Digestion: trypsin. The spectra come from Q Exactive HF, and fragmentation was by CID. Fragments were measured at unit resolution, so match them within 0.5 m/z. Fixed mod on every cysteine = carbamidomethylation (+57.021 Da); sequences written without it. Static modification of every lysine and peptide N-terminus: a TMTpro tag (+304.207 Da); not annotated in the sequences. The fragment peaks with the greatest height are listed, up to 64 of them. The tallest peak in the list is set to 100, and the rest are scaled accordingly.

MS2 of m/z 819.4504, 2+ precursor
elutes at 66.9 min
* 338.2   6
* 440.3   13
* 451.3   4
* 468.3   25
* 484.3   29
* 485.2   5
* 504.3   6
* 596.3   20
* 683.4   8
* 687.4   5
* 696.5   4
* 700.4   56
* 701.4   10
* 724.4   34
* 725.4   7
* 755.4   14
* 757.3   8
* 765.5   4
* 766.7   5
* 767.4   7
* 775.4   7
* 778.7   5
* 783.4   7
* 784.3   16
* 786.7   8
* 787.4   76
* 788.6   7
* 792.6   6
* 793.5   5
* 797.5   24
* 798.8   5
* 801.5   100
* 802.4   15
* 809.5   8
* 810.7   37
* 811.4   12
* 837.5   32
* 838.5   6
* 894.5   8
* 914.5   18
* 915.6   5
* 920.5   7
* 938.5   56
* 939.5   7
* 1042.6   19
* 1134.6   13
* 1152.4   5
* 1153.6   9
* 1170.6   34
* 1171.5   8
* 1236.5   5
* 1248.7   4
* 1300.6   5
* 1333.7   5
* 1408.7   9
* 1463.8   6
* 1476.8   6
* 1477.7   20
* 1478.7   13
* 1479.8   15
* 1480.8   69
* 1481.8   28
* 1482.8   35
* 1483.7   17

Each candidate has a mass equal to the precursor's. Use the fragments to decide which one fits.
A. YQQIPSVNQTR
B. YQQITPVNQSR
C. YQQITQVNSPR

B.

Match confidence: very strong, 99%
Fragment matches: 440.3 (a1) | 468.3 (b1) | 504.3 (y4) | 596.3 (b2) | 683.4 (y6-NH3) | 696.5 (a3) | 700.4 (y6) | 701.4 (y6 iso1) | 724.4 (b3) | 725.4 (b3 iso1) | 783.4 (y7-H2O) | 801.5 (y7) | 802.4 (y7 iso1) | 809.5 (a4) | 810.7 (precursor-H2O 2+) | 837.5 (b4) | 838.5 (b4 iso1) | 914.5 (y8) | 915.6 (y8 iso1) | 920.5 (b5-H2O) | 938.5 (b5) | 939.5 (b5 iso1) | 1042.6 (y9) | 1134.6 (b7) | 1153.6 (y10-NH3) | 1170.6 (y10) | 1171.5 (y10 iso1) | 1248.7 (b8) | 1463.8 (b10)